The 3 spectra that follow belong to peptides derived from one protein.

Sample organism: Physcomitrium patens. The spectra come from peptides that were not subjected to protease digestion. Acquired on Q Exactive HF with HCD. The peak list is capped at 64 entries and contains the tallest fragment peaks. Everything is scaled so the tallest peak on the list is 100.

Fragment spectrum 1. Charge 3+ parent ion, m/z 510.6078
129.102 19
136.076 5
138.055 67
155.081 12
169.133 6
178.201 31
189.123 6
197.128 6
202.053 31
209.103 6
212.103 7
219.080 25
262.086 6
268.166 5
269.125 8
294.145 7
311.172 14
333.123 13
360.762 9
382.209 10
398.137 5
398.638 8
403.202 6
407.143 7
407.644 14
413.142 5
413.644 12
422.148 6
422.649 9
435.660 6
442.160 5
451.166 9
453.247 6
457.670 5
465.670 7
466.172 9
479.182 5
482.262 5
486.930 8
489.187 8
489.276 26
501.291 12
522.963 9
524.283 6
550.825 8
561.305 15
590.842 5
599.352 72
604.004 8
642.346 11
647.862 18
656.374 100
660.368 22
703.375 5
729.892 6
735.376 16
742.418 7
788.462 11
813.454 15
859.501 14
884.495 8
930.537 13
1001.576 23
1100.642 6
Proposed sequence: AM(ox)NPVAAAKSKAGQAV (confident)
Ions assigned:
189.123,y2
660.368,y7
788.462,y8
859.501,y9
930.537,y10
1001.576,y11
501.291,y11(2+)
1100.642,y12
550.825,y12(2+)
599.352,y13(2+)
656.374,y14(2+)
729.892,y15(2+)
486.930,y15(3+)
219.080,b2
333.123,b3
590.842,y13-NH3(2+)
647.862,y14-NH3(2+)
155.081,b2-CH4SO
269.125,b3-CH4SO
489.276,precursor-CH4SO(3+)
169.133,PV-CO internal
197.128,PV internal
212.103,NP internal
262.086,M(ox)N internal
268.166,PVA internal
311.172,NPV internal
382.209,NPVA internal

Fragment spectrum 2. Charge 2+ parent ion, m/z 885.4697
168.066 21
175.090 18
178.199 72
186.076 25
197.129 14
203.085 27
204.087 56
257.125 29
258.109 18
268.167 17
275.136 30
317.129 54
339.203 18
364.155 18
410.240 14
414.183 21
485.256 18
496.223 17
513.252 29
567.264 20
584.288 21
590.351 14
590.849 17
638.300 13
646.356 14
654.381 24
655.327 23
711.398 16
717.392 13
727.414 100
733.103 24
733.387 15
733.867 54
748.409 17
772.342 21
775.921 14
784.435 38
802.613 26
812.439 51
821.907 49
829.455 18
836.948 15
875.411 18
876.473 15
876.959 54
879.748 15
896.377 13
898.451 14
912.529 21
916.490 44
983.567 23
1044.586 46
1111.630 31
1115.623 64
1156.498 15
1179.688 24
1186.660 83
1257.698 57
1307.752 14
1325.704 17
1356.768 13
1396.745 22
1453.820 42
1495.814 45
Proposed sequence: AMNPVAAAKSKAGQAVQGA (confident)
Ions assigned:
275.136,y3
829.455,y9
916.490,y10
1044.586,y11
1115.623,y12
1186.660,y13
1257.698,y14
1356.768,y15
1453.820,y16
727.414,y16(2+)
784.435,y17(2+)
203.085,b2
317.129,b3
414.183,b4
513.252,b5
584.288,b6
655.327,b7
1325.704,b14
1396.745,b15
1495.814,b16
748.409,b16(2+)
812.439,b17(2+)
257.125,y3-H2O
258.109,y3-NH3
775.921,y17-NH3(2+)
496.223,b5-NH3
567.264,b6-NH3
638.300,b7-NH3
175.090,a2
485.256,a5
876.473,precursor-H2O(2+)
876.959,precursor-NH3(2+)
197.129,PV internal
268.167,PVA internal
339.203,PVAA internal
410.240,PVAAA internal

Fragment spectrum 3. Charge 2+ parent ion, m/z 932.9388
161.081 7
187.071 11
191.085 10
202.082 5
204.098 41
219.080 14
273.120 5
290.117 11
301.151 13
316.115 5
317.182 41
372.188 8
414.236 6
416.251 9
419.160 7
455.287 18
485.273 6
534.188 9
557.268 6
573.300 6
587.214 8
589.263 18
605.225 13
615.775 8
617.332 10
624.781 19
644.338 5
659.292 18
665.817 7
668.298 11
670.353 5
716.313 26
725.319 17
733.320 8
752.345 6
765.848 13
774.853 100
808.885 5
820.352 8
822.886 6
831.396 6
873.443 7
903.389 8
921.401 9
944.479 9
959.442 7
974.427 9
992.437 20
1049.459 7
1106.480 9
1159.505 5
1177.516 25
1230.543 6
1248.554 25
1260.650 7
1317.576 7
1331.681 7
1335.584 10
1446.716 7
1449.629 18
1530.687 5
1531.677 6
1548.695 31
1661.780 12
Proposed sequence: SMAEDAKSTAGGAASNVLGQ (confident)
Ions assigned:
204.098,y2
317.182,y3
416.251,y4
617.332,y6
873.443,y10
944.479,y11
1260.650,y14
1331.681,y15
1446.716,y16
219.080,b2
290.117,b3
419.160,b4
534.188,b5
605.225,b6
733.320,b7
820.352,b8
921.401,b9
992.437,b10
1049.459,b11
1106.480,b12
1177.516,b13
589.263,b13(2+)
1248.554,b14
624.781,b14(2+)
1335.584,b15
668.298,b15(2+)
1449.629,b16
725.319,b16(2+)
1548.695,b17
774.853,b17(2+)
1661.780,b18
831.396,b18(2+)
187.071,y2-NH3
670.353,y7-H2O
587.214,b6-H2O
903.389,b9-H2O
974.427,b10-H2O
1159.505,b13-H2O
1230.543,b14-H2O
615.775,b14-H2O(2+)
1317.576,b15-H2O
659.292,b15-H2O(2+)
716.313,b16-H2O(2+)
1530.687,b17-H2O
1531.677,b17-NH3
765.848,b17-H2O(2+)
822.886,b18-NH3(2+)
191.085,a2
202.082,SN internal
273.120,ASN internal
301.151,SNV internal
316.115,AED internal
372.188,ASNV internal
414.236,SNVL internal

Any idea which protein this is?
Uncharacterized protein (LOC112291085, A9RXR2).

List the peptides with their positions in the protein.
AMNPVAAAKSKAGQAV (87-102), AMNPVAAAKSKAGQAVQGA (87-105), SMAEDAKSTAGGAASNVLGQ (287-306).

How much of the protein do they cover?
39 of 306 amino acid residues (13%).